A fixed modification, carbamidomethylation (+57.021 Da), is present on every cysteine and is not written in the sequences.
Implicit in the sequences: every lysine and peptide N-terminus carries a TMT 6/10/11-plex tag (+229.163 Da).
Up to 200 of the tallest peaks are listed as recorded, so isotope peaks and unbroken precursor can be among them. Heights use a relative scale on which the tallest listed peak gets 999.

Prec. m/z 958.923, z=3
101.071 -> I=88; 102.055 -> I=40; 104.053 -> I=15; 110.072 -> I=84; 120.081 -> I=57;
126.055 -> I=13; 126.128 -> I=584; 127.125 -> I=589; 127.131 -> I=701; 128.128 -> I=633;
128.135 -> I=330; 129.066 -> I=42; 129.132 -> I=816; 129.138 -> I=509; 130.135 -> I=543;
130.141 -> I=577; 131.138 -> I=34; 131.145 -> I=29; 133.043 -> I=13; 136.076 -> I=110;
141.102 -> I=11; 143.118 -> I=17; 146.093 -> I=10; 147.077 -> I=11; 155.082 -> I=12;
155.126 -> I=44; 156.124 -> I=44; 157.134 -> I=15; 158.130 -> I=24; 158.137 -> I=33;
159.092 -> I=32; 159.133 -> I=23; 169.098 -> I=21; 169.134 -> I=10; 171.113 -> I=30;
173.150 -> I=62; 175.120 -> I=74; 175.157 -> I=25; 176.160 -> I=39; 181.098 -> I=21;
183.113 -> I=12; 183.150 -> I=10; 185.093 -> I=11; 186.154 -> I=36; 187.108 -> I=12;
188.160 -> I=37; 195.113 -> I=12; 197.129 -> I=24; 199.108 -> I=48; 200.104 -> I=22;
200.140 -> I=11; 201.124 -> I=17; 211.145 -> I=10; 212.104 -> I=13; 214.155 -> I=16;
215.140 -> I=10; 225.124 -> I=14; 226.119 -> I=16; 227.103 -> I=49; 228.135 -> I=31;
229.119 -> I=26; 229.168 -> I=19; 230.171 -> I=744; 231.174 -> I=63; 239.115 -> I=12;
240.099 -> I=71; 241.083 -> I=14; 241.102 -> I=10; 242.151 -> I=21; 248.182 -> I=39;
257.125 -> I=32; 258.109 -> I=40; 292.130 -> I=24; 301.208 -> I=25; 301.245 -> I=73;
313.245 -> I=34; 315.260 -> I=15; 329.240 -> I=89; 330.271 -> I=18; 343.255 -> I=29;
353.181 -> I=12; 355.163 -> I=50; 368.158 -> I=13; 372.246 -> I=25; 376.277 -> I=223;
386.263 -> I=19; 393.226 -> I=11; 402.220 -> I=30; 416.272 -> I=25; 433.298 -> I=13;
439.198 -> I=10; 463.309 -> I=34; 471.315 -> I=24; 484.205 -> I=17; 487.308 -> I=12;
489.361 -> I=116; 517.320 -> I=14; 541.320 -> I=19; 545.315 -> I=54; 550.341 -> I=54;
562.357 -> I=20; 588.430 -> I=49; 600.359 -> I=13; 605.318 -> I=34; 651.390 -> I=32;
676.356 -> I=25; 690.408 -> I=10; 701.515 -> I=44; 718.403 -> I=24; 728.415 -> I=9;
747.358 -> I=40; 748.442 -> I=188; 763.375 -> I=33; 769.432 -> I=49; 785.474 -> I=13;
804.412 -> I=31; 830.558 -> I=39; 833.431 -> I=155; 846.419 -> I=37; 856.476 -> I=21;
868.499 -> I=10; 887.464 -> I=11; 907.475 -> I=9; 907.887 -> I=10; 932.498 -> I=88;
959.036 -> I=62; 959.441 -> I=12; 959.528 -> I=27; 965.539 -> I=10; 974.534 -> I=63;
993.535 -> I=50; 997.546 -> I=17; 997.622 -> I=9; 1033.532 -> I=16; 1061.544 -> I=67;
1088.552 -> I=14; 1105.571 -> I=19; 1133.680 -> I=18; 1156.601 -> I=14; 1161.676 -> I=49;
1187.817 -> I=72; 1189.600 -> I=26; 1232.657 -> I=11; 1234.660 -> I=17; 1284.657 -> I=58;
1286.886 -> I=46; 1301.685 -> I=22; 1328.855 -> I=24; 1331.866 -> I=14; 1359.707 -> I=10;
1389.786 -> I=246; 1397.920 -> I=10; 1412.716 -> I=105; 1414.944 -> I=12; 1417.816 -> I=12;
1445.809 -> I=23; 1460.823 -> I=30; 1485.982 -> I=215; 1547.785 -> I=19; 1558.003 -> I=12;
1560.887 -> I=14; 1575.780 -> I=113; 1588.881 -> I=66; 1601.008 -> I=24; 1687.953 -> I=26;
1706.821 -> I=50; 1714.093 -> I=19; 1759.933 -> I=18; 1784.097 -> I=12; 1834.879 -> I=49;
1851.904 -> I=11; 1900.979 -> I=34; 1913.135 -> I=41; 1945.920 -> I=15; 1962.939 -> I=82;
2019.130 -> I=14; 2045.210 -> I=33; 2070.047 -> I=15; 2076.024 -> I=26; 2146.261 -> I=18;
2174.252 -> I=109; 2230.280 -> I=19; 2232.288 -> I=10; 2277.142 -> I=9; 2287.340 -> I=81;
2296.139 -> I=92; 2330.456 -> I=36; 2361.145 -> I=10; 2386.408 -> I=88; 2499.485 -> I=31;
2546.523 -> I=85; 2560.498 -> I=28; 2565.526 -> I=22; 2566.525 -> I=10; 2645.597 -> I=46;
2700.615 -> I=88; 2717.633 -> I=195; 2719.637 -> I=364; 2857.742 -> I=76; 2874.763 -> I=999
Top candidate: VSEMQKLDAQVKELVLK [almost certain]
Elemental formula: C118[13C]16H232N26[15N]4O35S
Calculated mass: 2873.7435 Da
Bond coverage: 16 of 16
From protein: Dolichyl-diphosphooligosaccharide--protein glycosyltransferase subunit 1 (RPN1, P04843)
Organism: Homo sapiens
Residues the ladder does not order: none
Fragment annotation: immonium Q (101.071) | immonium E (102.055) | immonium M (104.053) | reporter (126.128) | reporter (127.125) | reporter (127.131) | reporter (128.128) | reporter (128.135) | reporter (129.132) | reporter (129.138) | reporter (130.135) | reporter (130.141) | reporter (131.138) | reporter (131.145) | whole tag (230.171) | whole tag isotope (231.174) | a1 (301.245) | b1 (329.240) | y1 (376.277) | b2 (416.272) | y2 (489.361) | a3 (517.320) | b3 (545.315) | y3 (588.430) | b4 (676.356) | y4 (701.515) | b5 (804.412) | y5 (830.558) | a6 (1133.680) | b6 (1161.676) | y6 (1187.817) | y7 (1286.886) | b8 (1389.786) | y8-NH3 (1397.920) | y8 (1414.944) | b9 (1460.823) | y9 (1485.982) | a10 (1560.887) | b10 (1588.881) | y10 (1601.008) | b11 (1687.953) | y11 (1714.093) | b12 (2045.210) | a13 (2146.261) | b13 (2174.252) | b14 (2287.340) | y14 (2330.456) | b15 (2386.408) | b16 (2499.485) | y16 (2546.523) | prec (2874.763)

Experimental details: The sample was prepared from Homo sapiens. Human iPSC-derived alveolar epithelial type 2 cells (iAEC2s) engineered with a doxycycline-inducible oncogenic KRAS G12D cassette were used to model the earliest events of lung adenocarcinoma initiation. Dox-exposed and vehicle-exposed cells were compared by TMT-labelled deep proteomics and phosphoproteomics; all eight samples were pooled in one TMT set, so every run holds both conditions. Conditions of this sample: strain: iPSC line with NKX2-1 GFP and SFTPC tdTomato reporters; material: iPSC-derived alveolar epithelial type 2 cells; genotype: doxycycline-inducible KRAS G12D in AAVS1; extract: whole proteome; tmt mix: doxycycline vs vehicle. Digestion protease: trypsin. Analysis was carried out on Q Exactive HF-X. The software merged each recognised isotope cluster into one peak at charge 1.